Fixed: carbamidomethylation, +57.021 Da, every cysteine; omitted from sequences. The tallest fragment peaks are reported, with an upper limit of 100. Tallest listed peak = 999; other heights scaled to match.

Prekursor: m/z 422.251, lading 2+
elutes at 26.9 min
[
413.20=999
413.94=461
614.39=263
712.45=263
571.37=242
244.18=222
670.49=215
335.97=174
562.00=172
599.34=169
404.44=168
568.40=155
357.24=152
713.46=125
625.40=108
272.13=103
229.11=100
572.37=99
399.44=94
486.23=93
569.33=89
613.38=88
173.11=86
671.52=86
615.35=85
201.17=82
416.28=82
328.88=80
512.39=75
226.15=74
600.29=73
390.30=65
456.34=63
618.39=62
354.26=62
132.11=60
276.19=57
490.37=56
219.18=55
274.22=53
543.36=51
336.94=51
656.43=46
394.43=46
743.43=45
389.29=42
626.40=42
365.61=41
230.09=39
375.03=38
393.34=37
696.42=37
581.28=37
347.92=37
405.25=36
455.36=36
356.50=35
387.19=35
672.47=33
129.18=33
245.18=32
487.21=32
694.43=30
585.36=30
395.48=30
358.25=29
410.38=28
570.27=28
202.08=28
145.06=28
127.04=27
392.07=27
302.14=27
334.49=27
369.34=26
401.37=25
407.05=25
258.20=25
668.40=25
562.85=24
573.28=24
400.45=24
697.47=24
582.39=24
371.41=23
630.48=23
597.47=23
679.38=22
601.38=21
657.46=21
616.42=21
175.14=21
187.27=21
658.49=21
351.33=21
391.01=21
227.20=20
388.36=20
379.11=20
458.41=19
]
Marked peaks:
- 413.20: prec-H2O++
- 712.45: b7+
- 568.40: b5+
- 713.46: b7+ M+1
- 625.40: b6+
- 201.17: y2-H2O+
- 226.15: b2+
- 618.39: y6+
- 354.26: b3+
- 132.11: y1+
- 276.19: y3+
- 490.37: y5+
- 219.18: y2+
- 389.29: y4+
- 626.40: b6+ M+1
- 455.36: b4+
- 694.43: b7-H2O+
Proposed peptides:
* KPQTLGSL	99%
Modified residues: none
Monoisotopic mass: 842.4862 Da
Backbone bonds with an ion: 6 of 7
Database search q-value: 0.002
Neutral mass: 842.487 Da
Peptide ends: one end was not made by the enzyme
Residues whose order the peaks leave open: K1-P2

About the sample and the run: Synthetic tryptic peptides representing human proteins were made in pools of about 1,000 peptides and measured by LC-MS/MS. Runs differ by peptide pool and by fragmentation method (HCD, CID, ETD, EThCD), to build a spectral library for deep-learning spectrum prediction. Fragmentation: CID; instrument: Orbitrap Fusion ETD. Fragment tolerance: 0.5 m/z. The peptides are synthetic standards.